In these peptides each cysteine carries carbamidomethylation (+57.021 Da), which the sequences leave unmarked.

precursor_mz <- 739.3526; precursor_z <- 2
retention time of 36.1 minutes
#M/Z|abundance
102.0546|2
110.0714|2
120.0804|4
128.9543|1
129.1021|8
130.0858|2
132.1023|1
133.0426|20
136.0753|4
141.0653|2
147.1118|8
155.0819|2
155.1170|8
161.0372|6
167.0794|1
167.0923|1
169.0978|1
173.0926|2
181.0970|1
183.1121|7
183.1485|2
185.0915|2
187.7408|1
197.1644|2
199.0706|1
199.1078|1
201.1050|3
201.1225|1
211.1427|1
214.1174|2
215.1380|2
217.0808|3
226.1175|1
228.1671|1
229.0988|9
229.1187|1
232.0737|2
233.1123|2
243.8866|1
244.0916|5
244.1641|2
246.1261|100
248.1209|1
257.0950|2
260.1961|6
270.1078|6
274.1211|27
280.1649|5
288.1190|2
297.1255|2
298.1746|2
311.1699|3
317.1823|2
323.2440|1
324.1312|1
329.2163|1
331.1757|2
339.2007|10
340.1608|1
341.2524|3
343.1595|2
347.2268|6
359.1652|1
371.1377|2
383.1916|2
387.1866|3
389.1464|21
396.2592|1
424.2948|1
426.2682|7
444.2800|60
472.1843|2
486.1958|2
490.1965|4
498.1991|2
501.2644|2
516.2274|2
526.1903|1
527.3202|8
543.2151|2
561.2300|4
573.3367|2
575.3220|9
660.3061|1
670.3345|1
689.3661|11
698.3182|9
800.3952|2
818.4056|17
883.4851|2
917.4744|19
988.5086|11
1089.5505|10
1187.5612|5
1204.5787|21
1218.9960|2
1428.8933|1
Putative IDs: {"CLDTAVENMPSLK": 0.99}
Monoisotopic mass: 1476.6953 Da
Precursor mass error: -3.1 ppm
Share of listed intensity explained: 79%
Backbone bonds with an ion: 11 of 12
Source protein: Fatty acid synthase (FASN, P49327)
Protein positions: 1227-1239
Neutral mass: 1476.691 Da
Fragment annotation: {"246.1261": "a_2", "444.2800": "y_4", "274.1211": "b_2", "389.1464": "b_3", "1204.5787": "y_11", "133.0426": "a_1", "917.4744": "y_8", "818.4056": "y_7", "689.3661": "y_6", "988.5086": "y_9", "1089.5505": "y_10", "575.3220": "y_5", "229.0988": "int. MP", "129.1021": "y_1-H2O", "147.1118": "y_1", "183.1121": "int. SL-H2O", "426.2682": "y_4-H2O", "260.1961": "y_2", "270.1078": "int. DTA-H2O", "347.2268": "y_3", "1187.5612": "y_11-NH3", "280.1649": "int. PSL-H2O", "244.0916": "int. EN", "561.2300": "b_5", "490.1965": "b_4", "217.0808": "int. DT", "201.1050": "int. MP-CO", "387.1866": "int. DTAV", "800.3952": "y_7-H2O", "185.0915": "int. PS", "343.1595": "int. VEN", "371.1377": "b_3-H2O", "298.1746": "int. PSL", "130.0858": "y_1-NH3", "155.0819": "int. TA-H2O", "288.1190": "int. DTA", "472.1843": "b_4-H2O", "543.2151": "b_5-H2O", "102.0546": "imm E", "173.0926": "int. TA", "201.1225": "int. SL", "660.3061": "b_6", "199.0706": "int. DT-H2O", "167.0794": "int. PS-H2O", "229.1187": "int. LD", "329.2163": "y_3-H2O"}

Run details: Species of origin: Homo sapiens. The technique used to fragment the peptides was HCD.